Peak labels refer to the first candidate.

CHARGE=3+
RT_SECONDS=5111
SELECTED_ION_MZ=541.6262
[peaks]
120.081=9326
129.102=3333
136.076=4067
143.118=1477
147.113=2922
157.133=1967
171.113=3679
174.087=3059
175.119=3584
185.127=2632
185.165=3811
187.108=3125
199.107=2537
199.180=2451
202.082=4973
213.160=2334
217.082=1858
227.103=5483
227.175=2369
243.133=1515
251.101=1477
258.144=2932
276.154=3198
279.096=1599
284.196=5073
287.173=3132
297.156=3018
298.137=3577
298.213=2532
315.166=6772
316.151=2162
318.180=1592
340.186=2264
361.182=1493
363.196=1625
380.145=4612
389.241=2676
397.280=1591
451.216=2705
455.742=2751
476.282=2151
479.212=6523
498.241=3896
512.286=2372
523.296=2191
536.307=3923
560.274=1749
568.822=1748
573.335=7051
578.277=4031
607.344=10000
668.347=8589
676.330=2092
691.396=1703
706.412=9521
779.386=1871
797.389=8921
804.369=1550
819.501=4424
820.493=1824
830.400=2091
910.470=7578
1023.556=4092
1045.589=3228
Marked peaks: 147.113 y_1, 276.154 y_2, 389.241 y_3, 536.307 y_4, 607.344 y_5, 706.412 y_6, 819.501 y_7, 1045.589 y_9, 523.296 y_9++, 187.108 b_2, 316.151 b_3, 479.212 b_4, 578.277 b_5, 804.369 b_7, 129.102 y_1-H2O, 258.144 y_2-H2O, 298.137 b_3-H2O, 560.274 b_5-H2O, 451.216 a_4, 284.196 internal-IVA, 318.180 internal-VAF, 340.186 internal-PEI, 380.145 internal-SEY, 120.081 immonium F, 136.076 immonium Y
Ranked matches:
- VSEYVPEIVAFIEK	0.99
Modified residues: none
Calculated mass: 1621.8603 Da
Explained intensity: 44%
Cleavages seen: 11 of 13
Organism: Nasonia vitripennis
Precursor neutral mass: 1621.857 Da
Order not fixed by the main ion series: V1-S2, P6-E7
Apparently also in the isolation window: NSLVALLLEGIHADR, charge 3, m/z 540.97; its peaks: 175.119 y_1, 202.082 b_2, 315.166 b_3, 361.182 y_3, 498.241 y_4, 668.347 y_6, 797.389 y_7, 910.470 y_8, 1023.556 y_9

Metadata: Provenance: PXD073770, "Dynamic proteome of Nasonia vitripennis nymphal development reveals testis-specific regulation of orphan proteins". The sample was obtained from Nasonia vitripennis. enzyme=trypsin. The data come from Q Exactive HF.